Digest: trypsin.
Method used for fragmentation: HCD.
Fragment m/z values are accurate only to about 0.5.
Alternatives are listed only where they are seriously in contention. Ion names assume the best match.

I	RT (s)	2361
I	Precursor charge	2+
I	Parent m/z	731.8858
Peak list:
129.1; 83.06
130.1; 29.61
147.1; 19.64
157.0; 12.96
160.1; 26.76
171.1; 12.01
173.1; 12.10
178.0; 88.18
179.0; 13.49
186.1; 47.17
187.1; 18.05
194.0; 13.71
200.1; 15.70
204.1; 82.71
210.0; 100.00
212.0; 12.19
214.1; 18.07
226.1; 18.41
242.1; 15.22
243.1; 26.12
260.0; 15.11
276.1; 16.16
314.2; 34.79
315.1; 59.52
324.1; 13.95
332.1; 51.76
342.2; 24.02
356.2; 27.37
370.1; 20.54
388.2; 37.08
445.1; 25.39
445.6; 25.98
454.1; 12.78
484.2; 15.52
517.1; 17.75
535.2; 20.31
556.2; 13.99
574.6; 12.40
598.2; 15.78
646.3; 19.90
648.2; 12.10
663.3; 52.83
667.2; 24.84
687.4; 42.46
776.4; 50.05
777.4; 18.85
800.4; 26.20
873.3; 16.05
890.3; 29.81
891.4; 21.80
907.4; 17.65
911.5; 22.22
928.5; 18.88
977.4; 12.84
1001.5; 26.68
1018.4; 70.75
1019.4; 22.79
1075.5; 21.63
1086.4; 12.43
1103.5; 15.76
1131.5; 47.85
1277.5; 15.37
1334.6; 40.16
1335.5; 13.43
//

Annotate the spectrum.
129.1: y1-H2O+ | 147.1: y1+ | 186.1: b2+ | 204.1: y2+ | 314.2: y3-H2O+ | 315.1: y3-NH3+ | 332.1: y3+ | 370.1: b4-H2O+ | 388.2: b4+ | 445.1: y4+ | 445.6: b8++ | 517.1: b5-H2O+ | 535.2: b5+ | 556.2: y5-NH3+ | 646.3: b6-NH3+ | 663.3: b6+ | 687.4: y6+ | 776.4: b7+ | 777.4: b7+ M+1 | 800.4: y7+ | 873.3: b8-NH3+ | 890.3: b8+ | 891.4: b8+ M+1 | 911.5: y8-NH3+ | 928.5: y8+ | 1001.5: b9-NH3+ | 1018.4: b9+ | 1019.4: b9+ M+1 | 1075.5: y9+ | 1103.5: a10+ | 1131.5: b10+ | 1277.5: y11+ | 1334.6: y12+ | 1335.5: y12+ M+1

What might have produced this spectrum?
KGSDFQLNQLQGK (prob. 99%)

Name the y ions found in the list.
y1, y2, y3, y4, y6, y7, y8, y9, y11 and y12.

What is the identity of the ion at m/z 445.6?
The peak at m/z 445.6 is assigned to b8++, which represents the first 8 residues (KGSDFQLN), charge 2+.

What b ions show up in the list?
b2, b4, b5, b6, b7, b8, b9 and b10.

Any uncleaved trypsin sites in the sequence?
Total missed: 1 (after K1).